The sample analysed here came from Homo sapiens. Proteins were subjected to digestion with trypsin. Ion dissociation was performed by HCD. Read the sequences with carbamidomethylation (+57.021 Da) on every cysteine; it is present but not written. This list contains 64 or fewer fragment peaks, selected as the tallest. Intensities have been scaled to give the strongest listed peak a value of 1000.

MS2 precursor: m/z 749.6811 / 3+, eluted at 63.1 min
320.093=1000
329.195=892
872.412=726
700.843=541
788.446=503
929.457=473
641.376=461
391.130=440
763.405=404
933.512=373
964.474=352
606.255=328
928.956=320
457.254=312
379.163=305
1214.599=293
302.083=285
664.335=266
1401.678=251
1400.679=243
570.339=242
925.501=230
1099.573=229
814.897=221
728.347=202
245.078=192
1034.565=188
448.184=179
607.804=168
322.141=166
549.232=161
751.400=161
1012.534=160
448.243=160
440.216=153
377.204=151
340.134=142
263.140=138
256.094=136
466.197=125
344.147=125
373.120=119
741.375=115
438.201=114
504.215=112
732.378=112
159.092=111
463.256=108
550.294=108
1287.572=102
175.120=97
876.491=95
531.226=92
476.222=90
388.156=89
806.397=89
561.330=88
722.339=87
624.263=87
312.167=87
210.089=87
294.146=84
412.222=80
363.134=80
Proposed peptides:
  DGM[Oxidation]ALDEVWDSSHFALQPGR, secure, 99%
Calculated mass: 2246.0062 Da
Precursor error: +6.8 ppm
Share of listed intensity explained: 70%
Bonds covered: 15 of 19
Protein match: Obscurin-like protein 1 (OBSL1, O75147)
Residues: 164-183
Organism: Homo sapiens
Neutral mass: 2246.021 Da
Peak annotations: 159.092 [imm. W], 175.120 [y1], 245.078 [internal-DE], 256.094 [b3-64], 302.083 [b3-18], 312.167 [y3-17], 320.093 [b3], 329.195 [y3], 344.147 [internal-DEV], 363.134 [a4], 373.120 [b4-18], 391.130 [b4], 440.216 [b5-64], 457.254 [y4], 463.256 [y8(2+)], 476.222 [a5], 504.215 [b5], 550.294 [y10(2+)], 570.339 [y5], 607.804 [y11(2+)], 641.376 [y6], 700.843 [y12(2+)], 728.347 [prec-64(3+)], 741.375 [y13-18(2+)], 788.446 [y7], 814.897 [y14(2+)], 872.412 [y15(2+)], 925.501 [y8], 928.956 [y16(2+)], 929.457 [y16(2+) M+1], 964.474 [y17(2+)], 1012.534 [y9], 1099.573 [y10], 1214.599 [y11], 1400.679 [y12], 1401.678 [y12 M+1]